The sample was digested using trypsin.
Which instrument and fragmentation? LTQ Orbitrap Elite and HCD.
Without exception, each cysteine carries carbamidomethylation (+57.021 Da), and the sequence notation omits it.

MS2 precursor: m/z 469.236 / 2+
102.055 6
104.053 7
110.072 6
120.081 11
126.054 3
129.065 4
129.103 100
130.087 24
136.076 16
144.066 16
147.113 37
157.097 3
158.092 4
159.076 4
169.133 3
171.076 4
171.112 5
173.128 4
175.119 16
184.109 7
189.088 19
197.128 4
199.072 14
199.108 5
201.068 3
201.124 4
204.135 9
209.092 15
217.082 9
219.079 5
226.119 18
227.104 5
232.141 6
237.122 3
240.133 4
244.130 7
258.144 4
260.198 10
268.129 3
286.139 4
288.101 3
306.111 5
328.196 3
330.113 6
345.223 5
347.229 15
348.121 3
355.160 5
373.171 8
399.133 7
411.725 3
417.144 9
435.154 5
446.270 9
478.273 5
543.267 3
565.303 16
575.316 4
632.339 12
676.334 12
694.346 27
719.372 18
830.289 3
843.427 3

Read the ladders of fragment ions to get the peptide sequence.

Charge 2+ and m/z 469.236 put the neutral mass of the precursor at 936.457 Da.

y series, reading in from the C-terminus, initial value water plus a proton (19.018):
y1 147.113: +128.095 = K
y2 260.198: +113.085 = L/I
y3 347.229: +87.031 = S
y4 478.273: +131.044 = M
y5 565.303: +87.030 = S
y6 694.346: +129.043 = E
The whole peptide (MH+) lies 243.12 above the last y ion, matching a gap consistent with D + K, or G + W, or R + S

b series, read from the N-terminus, beginning at a proton (1.007):
b2 244.130: +243.123 = a gap consistent with D + K, or R + S
b3 373.171: +129.041 = E

What the steps support is {243.123}ESMSLK; they leave the rest open. Any L could be I.

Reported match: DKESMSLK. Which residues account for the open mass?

243.123 = DK (calculated 243.122)
Its calculated mass is 936.459 Da, and the precursor gives 936.457.

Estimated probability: 99%
Peak annotations: 102.055 [imm(E)] | 104.053 [imm(M)] | 129.103 [y1-H2O] | 130.087 [y1-NH3] | 147.113 [y1] | 226.119 [b2-H2O] | 227.104 [b2-NH3] | 244.130 [b2] | 260.198 [y2] | 288.101 [int SMS-H2O] | 306.111 [int SMS] | 330.113 [int ESM-H2O] | 347.229 [y3] | 348.121 [int ESM] | 355.160 [b3-H2O] | 373.171 [b3] | 411.725 [y7++] | 435.154 [int ESMS] | 478.273 [y4] | 565.303 [y5] | 676.334 [y6-H2O] | 694.346 [y6]